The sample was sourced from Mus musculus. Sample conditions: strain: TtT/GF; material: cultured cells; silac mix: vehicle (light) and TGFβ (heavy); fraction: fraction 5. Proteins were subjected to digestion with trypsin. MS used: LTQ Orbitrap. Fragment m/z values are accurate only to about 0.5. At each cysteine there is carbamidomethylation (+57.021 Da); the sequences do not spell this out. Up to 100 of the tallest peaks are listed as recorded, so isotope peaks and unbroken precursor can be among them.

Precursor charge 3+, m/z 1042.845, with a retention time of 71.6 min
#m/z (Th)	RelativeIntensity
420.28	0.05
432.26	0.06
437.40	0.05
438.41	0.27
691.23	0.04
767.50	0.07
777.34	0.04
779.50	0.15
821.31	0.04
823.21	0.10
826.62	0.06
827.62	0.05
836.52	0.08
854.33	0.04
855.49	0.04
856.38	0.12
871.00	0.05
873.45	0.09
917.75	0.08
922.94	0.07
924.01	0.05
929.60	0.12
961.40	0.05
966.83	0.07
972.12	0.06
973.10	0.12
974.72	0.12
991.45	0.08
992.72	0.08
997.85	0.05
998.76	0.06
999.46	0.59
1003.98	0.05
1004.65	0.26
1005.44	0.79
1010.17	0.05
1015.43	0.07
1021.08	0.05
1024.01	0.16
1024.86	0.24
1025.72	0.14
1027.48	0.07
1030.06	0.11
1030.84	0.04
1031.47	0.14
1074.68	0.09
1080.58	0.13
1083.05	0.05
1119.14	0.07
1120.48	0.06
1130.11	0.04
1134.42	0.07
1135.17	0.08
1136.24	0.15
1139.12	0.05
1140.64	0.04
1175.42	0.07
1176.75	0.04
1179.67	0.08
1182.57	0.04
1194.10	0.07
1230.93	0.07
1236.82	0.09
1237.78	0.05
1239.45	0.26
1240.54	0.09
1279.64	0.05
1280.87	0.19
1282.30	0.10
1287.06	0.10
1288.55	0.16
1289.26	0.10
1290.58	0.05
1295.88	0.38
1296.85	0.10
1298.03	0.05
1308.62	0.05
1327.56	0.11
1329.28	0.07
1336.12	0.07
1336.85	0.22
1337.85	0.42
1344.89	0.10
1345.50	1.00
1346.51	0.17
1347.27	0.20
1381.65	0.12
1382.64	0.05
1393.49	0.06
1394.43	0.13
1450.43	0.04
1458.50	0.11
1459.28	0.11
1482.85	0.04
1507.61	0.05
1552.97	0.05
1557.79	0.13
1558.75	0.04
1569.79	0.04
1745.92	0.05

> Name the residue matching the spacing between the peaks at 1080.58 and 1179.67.
The difference is 99.09, which corresponds to valine (V), residue mass 99.07.

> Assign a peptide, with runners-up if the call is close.
1) IPEINSSDMSAHVTSPSGHVTEAEIVPMGK(+6.02) - 0.99

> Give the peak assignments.
420.28 y(4)-H2O, 779.50 y(7) or y(15)++, 823.21 y(16)++, 856.38 b(8), 873.45 y(17)++, 922.94 y(18)++, 973.10 y(28)+++ or b(28)+++, 974.72 b(19)++, 991.45 y(19)++, 1005.44 y(29)+++, 1024.01 b(20)++, 1074.68 b(21)++, 1080.58 y(10), 1136.24 y(22)++, 1139.12 b(22)++, 1179.67 y(11), 1239.45 b(24)++, 1280.87 y(25)++, 1287.06 b(25)-NH3++ or b(25)-H2O++, 1295.88 b(25)++, 1337.85 y(26)++, 1345.50 b(26)++, 1381.65 b(13), 1382.64 b(13) isotope, 1394.43 y(27)++, 1557.79 y(15), 1558.75 y(15) isotope, 1569.79 b(15), 1745.92 y(17)

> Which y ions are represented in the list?
y10, y11, y15, y16, y17, y18, y19, y22, y25, y26, y27 and y29.